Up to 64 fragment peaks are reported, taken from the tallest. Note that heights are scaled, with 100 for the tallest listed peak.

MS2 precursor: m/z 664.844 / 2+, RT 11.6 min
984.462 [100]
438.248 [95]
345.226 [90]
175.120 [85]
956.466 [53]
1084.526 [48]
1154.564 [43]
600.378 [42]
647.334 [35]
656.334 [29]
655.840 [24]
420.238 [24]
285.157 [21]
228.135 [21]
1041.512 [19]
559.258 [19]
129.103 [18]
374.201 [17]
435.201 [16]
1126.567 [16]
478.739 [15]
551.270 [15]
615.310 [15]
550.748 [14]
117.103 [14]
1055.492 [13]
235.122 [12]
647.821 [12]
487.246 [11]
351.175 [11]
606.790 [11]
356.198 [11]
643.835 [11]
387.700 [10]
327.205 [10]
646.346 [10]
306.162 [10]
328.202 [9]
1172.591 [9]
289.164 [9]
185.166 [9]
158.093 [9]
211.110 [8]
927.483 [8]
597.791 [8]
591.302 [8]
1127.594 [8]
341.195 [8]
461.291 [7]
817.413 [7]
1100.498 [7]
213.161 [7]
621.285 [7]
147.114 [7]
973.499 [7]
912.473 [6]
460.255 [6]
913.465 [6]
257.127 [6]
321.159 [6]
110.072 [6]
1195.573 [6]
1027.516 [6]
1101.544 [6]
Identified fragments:
m/z 175.120: y1 +R
m/z 345.226: y3 +AV
m/z 460.255: y4 +D
m/z 591.302: y5 +M
m/z 374.201: y6 2+ +R
m/z 973.499: y8 +PE
m/z 487.246: y8 2+
m/z 1101.544: y10 +GA
m/z 551.270: y10 2+
m/z 615.310: y11 2+ +Q
m/z 228.135: b2 +VQ
m/z 285.157: b3 +G
m/z 356.198: b4 +A
m/z 984.462: b9
m/z 1055.492: b10 +A
m/z 1154.564: b11 +V
m/z 158.093: y1-NH3
m/z 328.202: y3-NH3
m/z 956.466: y8-NH3
m/z 478.739: y8-NH3 2+
m/z 1027.516: y9-NH3
m/z 1084.526: y10-NH3
m/z 606.790: y11-NH3 2+
m/z 211.110: b2-NH3
m/z 1126.567: a11
m/z 655.840: precursor-H2O 2+
m/z 656.334: precursor-NH3 2+
m/z 257.127: QGA internal
Possible identities: {"VQGAPERMDAVR": "confident"}
Matched intensity: 58%; Cleavages seen: 10 of 11; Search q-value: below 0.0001; Protein: Uncharacterized protein (DVU_1005, Q72DC4); Taxon: Nitratidesulfovibrio vulgaris; Measured neutral mass: 1327.673 Da

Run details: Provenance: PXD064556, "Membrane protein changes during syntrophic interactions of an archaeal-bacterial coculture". The study covers Nitratidesulfovibrio vulgaris str. Hildenborough and Methanococcus maripaludis S2. Sample details: material: whole cells; medium: CCMA medium, anaerobic, 37 °C; time: stationary phase. Digestion protease: trypsin. MS/MS on Orbitrap Exploris 480, fragmentation by HCD.